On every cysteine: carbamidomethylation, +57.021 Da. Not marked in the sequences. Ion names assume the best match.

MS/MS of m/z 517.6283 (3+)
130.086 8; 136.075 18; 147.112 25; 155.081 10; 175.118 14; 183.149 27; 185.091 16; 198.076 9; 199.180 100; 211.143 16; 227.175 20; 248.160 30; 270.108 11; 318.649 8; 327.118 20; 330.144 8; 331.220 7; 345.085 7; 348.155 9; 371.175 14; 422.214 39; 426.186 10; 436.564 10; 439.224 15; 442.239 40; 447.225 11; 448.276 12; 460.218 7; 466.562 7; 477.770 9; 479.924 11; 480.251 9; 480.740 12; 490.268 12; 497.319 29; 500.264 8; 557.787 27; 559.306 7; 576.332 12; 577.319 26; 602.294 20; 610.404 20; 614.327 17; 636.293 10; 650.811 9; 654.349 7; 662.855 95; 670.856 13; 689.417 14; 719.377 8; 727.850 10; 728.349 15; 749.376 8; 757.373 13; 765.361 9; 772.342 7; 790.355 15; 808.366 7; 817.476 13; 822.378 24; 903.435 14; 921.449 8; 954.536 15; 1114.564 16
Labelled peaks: y1 at 147.112; y2 at 248.160; y4 at 448.276; y5 at 576.332; y6 at 689.417; y7 at 817.476; y8 at 954.536; y8²⁺ at 477.770; y9 at 1114.564; y9²⁺ at 557.787; y10²⁺ at 614.327; y11²⁺ at 662.855; y11³⁺ at 442.239; b2 at 227.175; y1-NH3 at 130.086; y5-NH3 at 559.306; a2 at 199.180; int. PLC at 371.175; int. PLCHQ at 636.293; int. PLCHQL at 749.376
Candidates, best first:
1. LIPLCHQLQTVTK: 0.99
PTMs: only the fixed ones; Calculated monoisotopic mass: 1549.8650 Da; Error: -1.3 ppm; Share of listed intensity explained: 46%; Backbone bonds with an ion: 10 of 12; Protein's organism: Homo sapiens; Measured neutral mass: 1549.863 Da; Order not fixed by the main ion series: T10-V11

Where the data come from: Material from Homo sapiens was analysed. Conditions of this sample: material: retinal pigment epithelium, organelle-enriched fraction; clinical group: early AMD (Minnesota Grading System stage 2). The protease here was trypsin. Acquisition instrument: Orbitrap Fusion Lumos.